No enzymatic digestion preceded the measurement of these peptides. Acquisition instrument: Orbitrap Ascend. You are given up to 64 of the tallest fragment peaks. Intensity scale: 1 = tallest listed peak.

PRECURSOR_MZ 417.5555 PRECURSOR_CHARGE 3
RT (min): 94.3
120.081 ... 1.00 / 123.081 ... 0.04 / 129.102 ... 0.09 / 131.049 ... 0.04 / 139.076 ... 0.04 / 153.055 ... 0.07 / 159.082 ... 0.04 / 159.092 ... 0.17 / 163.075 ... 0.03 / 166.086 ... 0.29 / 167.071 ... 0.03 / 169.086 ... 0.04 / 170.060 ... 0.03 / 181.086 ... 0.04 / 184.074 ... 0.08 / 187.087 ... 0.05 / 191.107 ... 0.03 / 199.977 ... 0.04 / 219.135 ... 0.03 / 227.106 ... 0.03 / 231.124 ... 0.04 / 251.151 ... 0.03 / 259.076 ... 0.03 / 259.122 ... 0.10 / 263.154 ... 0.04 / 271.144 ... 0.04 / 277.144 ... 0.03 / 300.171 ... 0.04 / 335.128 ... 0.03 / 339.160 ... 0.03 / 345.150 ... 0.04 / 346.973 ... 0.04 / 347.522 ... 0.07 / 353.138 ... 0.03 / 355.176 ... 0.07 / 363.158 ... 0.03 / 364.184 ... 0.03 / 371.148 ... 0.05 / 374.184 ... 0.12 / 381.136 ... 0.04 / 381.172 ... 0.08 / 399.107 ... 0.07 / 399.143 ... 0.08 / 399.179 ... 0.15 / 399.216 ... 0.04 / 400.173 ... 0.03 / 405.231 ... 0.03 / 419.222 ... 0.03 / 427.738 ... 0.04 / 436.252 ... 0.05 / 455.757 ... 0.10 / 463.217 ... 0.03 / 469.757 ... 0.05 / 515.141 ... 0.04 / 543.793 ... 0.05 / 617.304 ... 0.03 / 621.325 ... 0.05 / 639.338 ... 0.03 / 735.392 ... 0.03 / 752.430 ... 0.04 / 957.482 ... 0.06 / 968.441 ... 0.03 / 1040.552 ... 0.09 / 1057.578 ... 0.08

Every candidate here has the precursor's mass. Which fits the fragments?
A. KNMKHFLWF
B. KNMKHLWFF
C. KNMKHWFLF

B; KNMKHLWFF. b and y ions matched in the spectrum: 3 for A, 5 for B and 3 for C.

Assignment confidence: firm
Identified fragments: 166.086: y1; 374.184: b3; 639.338: b5; 752.430: b6; 469.757: b7(2+); 621.325: b5-H2O; 735.392: b6-NH3; 120.081: imm. F; 159.092: imm. W